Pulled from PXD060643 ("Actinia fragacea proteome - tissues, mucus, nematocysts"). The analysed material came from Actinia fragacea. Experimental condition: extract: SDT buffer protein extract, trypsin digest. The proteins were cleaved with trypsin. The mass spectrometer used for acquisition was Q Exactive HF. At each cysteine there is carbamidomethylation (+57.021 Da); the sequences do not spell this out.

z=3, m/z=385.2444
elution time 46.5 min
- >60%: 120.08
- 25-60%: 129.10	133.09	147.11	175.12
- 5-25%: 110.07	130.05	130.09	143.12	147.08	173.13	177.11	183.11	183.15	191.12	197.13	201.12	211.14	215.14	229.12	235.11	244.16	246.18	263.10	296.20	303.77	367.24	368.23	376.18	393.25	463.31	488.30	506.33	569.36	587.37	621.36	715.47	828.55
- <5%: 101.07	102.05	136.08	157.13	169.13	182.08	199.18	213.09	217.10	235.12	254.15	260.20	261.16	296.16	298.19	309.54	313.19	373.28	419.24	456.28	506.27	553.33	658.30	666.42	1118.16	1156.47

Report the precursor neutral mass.
It is 1152.711 Da, since (m/z − 1.00728) × 3 gives that value.

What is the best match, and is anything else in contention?
IDPLKVDLIK
Confidence: 99%

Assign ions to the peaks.
- 129.10: y1-H2O+
- 130.09: y1-NH3+
- 147.11: y1+
- 201.12: a2+
- 229.12: b2+
- 260.20: y2+
- 373.28: y3+
- 456.28: int(LKVD)
- 463.31: y8++
- 488.30: y4+
- 553.33: int(PLKVD)
- 569.36: y5-H2O+
- 587.37: y5+
- 666.42: b6+
- 715.47: y6+
- 828.55: y7+

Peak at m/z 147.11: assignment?
m/z: 147.11 | Ion: y1+ | Description: the last residue (K), charge 1+